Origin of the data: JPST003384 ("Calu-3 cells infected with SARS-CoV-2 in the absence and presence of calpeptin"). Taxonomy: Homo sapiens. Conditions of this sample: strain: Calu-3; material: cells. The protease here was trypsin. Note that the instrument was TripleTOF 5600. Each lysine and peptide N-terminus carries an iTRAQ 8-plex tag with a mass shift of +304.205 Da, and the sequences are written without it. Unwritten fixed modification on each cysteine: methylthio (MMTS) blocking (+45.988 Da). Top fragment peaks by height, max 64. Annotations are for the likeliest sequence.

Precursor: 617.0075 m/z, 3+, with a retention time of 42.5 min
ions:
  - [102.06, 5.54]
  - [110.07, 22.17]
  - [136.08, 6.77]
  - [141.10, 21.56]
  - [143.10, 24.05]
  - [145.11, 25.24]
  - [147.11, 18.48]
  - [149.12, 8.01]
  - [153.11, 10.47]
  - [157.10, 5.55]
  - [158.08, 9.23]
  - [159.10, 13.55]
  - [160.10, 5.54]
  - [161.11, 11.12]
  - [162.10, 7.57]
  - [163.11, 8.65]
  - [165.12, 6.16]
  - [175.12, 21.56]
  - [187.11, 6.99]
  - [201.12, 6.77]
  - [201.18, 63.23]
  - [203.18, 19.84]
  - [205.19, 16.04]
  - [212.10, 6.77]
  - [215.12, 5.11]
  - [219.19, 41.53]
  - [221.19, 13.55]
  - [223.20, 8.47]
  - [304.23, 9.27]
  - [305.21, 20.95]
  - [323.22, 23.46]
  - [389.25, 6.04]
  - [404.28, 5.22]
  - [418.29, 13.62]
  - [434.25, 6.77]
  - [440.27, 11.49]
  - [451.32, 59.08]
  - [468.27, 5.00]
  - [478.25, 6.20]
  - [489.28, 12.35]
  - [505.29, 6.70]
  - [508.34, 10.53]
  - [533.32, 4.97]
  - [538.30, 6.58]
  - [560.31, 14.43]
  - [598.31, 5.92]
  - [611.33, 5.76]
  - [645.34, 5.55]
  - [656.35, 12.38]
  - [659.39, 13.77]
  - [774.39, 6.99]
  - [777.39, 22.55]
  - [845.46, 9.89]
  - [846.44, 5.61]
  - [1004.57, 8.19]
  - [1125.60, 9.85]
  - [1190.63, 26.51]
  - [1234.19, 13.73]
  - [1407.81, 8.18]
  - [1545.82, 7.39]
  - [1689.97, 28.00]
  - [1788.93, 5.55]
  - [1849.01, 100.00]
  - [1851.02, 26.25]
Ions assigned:
- 175.12: y1+ +R
- 489.28: y4+ +SLN
- 560.31: y5+ +A
- 659.39: y6+ +V
- 845.46: y8+ +AD
- 418.29: b1+ +L
- 1004.57: b6+
- 538.30: b7++ +A
- 1190.63: b8+ +D
- 611.33: parent-NH3+++
- 1849.01: parent+
- 102.06: imm. E
Proposed sequence: LRETAEADVASLNR 90%
Formula: C70[13C]7H133N24[15N]O27; Error: -0.1 ppm; Intensity explained: 25%; Bonds covered: 7 of 13; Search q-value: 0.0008; Neutral mass: 1848.001 Da